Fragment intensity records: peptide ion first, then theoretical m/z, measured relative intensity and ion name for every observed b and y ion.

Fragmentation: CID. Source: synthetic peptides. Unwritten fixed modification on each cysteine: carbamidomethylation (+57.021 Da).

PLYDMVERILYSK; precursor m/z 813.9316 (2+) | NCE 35
234.145 ... 6 (y2)
374.207 ... 7 (b3)
390.242 ... 1 (y6^2+)
397.208 ... 42 (y3)
489.234 ... 38 (b4)
502.747 ... 32 (b8^2+)
504.298 ... 1 (y8^2+)
510.292 ... 19 (y4)
559.289 ... 27 (b9^2+)
569.818 ... 15 (y9^2+)
615.831 ... 16 (b10^2+)
620.275 ... 11 (b5)
623.376 ... 10 (y5)
627.332 ... 5 (y10^2+)
697.363 ... 10 (b11^2+)
708.863 ... 60 (y11^2+)
719.343 ... 8 (b6)
740.879 ... 7 (b12^2+)
765.405 ... 21 (y12^2+)
779.477 ... 31 (y6)
848.386 ... 11 (b7)
908.520 ... 33 (y7)
1004.487 ... 21 (b8)
1007.588 ... 26 (y8)
1117.571 ... 39 (b9)
1138.629 ... 59 (y9)
1230.655 ... 100 (b10)
1253.656 ... 21 (y10)
1393.718 ... 66 (b11)
1416.719 ... 23 (y11)
1480.750 ... 18 (b12)

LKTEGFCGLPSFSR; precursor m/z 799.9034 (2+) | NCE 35
242.186 ... 6 (b2)
262.151 ... 6 (y2)
343.234 ... 3 (b3)
409.219 ... 3 (y3)
472.277 ... 7 (b4)
496.251 ... 3 (y4)
529.298 ... 2 (b5)
535.758 ... 1 (y9^2+)
564.269 ... 2 (y10^2+)
593.304 ... 100 (y5)
595.797 ... 6 (b11^2+)
669.332 ... 1 (b12^2+)
676.366 ... 9 (b6)
679.314 ... 4 (y12^2+)
706.388 ... 10 (y6)
743.361 ... 17 (y13^2+)
763.410 ... 28 (y7)
836.397 ... 9 (b7)
893.419 ... 4 (b8)
923.440 ... 31 (y8)
1006.503 ... 50 (b9)
1070.509 ... 12 (y9)
1103.555 ... 2 (b10)
1127.530 ... 46 (y10)
1190.587 ... 2 (b11)
1256.573 ... 17 (y11)
1337.656 ... 10 (b12)
1357.620 ... 46 (y12)
1424.688 ... 3 (b13)

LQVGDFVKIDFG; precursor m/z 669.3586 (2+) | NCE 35
223.108 ... 12 (y2)
242.150 ... 32 (b2)
338.135 ... 5 (y3)
341.218 ... 16 (b3)
398.240 ... 3 (b4)
451.219 ... 5 (y4)
470.742 ... 2 (y8^2+)
499.253 ... 1 (y9^2+)
500.795 ... 3 (b9^2+)
513.267 ... 11 (b5)
548.787 ... 5 (y10^2+)
558.308 ... 23 (b10^2+)
579.314 ... 52 (y5)
612.817 ... 13 (y11^2+)
631.843 ... 56 (b11^2+)
660.335 ... 31 (b6)
678.382 ... 12 (y6)
759.404 ... 34 (b7)
825.451 ... 20 (y7)
887.499 ... 12 (b8)
940.477 ... 11 (y8)
997.499 ... 62 (y9)
1000.583 ... 28 (b9)
1096.567 ... 100 (y10)
1115.609 ... 49 (b10)

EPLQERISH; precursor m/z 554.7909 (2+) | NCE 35
156.077 ... 11 (y1)
227.103 ... 2 (b2)
243.109 ... 35 (y2)
340.187 ... 4 (b3)
356.193 ... 8 (y3)
385.201 ... 12 (y6^2+)
433.740 ... 6 (b7^2+)
441.743 ... 61 (y7^2+)
468.245 ... 13 (b4)
477.256 ... 15 (b8^2+)
490.270 ... 100 (y8^2+)
512.294 ... 31 (y4)
597.288 ... 4 (b5)
641.337 ... 26 (y5)
753.389 ... 5 (b6)
769.395 ... 12 (y6)
866.473 ... 21 (b7)
882.479 ... 6 (y7)
953.505 ... 42 (b8)